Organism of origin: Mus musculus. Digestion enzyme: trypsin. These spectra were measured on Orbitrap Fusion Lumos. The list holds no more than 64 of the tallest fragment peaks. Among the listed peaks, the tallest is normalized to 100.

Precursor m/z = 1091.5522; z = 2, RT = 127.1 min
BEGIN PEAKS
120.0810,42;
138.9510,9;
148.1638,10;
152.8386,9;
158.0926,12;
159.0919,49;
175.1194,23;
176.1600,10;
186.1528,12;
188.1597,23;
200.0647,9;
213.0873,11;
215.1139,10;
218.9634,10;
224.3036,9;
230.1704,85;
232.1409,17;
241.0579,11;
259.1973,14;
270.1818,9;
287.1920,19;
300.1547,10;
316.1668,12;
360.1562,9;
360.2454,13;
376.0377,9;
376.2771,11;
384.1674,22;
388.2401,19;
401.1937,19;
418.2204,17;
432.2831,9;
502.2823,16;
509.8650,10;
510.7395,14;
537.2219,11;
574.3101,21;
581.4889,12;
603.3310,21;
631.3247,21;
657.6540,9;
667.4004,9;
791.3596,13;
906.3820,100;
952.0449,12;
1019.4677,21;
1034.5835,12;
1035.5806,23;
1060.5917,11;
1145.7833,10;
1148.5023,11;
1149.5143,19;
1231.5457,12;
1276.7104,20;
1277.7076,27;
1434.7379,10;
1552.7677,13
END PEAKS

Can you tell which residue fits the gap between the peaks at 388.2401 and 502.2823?
The observed gap, 114.0422, agrees with the residue mass of asparagine (N), 114.0429.

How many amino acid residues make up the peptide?
Number of residues: 17.

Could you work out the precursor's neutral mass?
Result 2181.090 Da; calc: (m/z − 1.00728) × 2.

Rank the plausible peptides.
1. (tmt)-GTNEC(cam)DIETFVLGVWGR 0.99

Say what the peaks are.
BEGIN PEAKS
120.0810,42 immonium F;
138.9510,9 ?;
148.1638,10 ?;
152.8386,9 ?;
158.0926,12 y1-NH3;
159.0919,49 immonium W;
175.1194,23 y1;
176.1600,10 ?;
186.1528,12 ?;
188.1597,23 ?;
200.0647,9 ?;
213.0873,11 ?;
215.1139,10 y2-NH3;
218.9634,10 ?;
224.3036,9 ?;
230.1704,85 cleaved tag;
232.1409,17 y2;
241.0579,11 ?;
259.1973,14 a1;
270.1818,9 int VLG;
287.1920,19 b1;
300.1547,10 ?;
316.1668,12 ?;
360.1562,9 ?;
360.2454,13 a2;
376.0377,9 ?;
376.2771,11 ?;
384.1674,22 ?;
388.2401,19 b2;
401.1937,19 y3-NH3;
418.2204,17 y3;
432.2831,9 ?;
502.2823,16 b3;
509.8650,10 ?;
510.7395,14 ?;
537.2219,11 ?;
574.3101,21 y5;
581.4889,12 ?;
603.3310,21 a4;
631.3247,21 b4;
657.6540,9 ?;
667.4004,9 ?;
791.3596,13 b5;
906.3820,100 b6;
952.0449,12 ?;
1019.4677,21 b7;
1034.5835,12 y9;
1035.5806,23 ?;
1060.5917,11 ?;
1145.7833,10 ?;
1148.5023,11 b8;
1149.5143,19 ?;
1231.5457,12 b9-H2O;
1276.7104,20 y11;
1277.7076,27 y11 13C;
1434.7379,10 ?;
1552.7677,13 ?
END PEAKS

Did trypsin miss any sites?
Zero missed sites.